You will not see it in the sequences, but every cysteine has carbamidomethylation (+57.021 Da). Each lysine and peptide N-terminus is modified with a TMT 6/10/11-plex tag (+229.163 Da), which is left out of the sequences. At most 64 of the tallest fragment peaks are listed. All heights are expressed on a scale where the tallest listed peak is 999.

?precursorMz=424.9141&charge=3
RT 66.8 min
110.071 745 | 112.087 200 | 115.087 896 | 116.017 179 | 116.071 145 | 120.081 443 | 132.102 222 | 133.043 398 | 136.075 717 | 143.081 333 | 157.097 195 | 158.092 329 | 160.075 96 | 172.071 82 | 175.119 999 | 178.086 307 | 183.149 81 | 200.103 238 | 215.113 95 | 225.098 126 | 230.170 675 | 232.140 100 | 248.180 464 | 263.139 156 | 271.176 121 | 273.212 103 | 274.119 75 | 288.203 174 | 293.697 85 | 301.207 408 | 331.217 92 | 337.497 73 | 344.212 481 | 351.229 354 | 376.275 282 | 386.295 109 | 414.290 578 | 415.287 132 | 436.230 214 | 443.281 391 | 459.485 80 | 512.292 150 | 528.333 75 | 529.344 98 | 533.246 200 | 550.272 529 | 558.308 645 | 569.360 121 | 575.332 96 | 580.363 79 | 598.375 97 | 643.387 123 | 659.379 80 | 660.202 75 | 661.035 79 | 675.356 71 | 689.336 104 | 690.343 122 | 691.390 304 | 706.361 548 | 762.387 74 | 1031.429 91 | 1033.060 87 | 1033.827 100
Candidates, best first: {"AIPSYSHLR": "firm"}
Modified residues: only the fixed ones
Molecular formula: C55[13C]4H94N15[15N]O15
Calculated mass: 1271.7189 Da
Cleavages seen: 7 of 8
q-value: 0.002
Protein's organism: Mus musculus
Stretches of unproven order: S6-H7
Matched peaks:
* 175.119 = y1
* 110.071 = immonium H
* 136.075 = immonium Y
* 230.170 = cleaved tag
* 414.290 = b2
* 301.207 = b1
* 158.092 = y1-NH3
* 112.087 = immonium R-NH3
* 288.203 = y2
* 512.292 = y4
* 271.176 = y2-NH3
* 386.295 = a2
* 273.212 = a1
* 598.375 = b4
* 580.363 = b4-H2O
* 762.387 = y6
* 675.356 = y5

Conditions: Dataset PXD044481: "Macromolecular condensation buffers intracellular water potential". Organism: Mus musculus. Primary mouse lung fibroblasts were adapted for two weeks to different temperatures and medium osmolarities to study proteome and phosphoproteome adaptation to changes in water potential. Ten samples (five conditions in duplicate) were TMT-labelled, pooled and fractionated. Conditions of this sample: material: primary lung fibroblasts; tmt channels: control, hypoosmotic, hyperosmotic, low temperature, high temperature (duplicates) mixed in one run. Proteins were proteolysed with trypsin. Fragmentation by HCD; spectra measured on Q Exactive.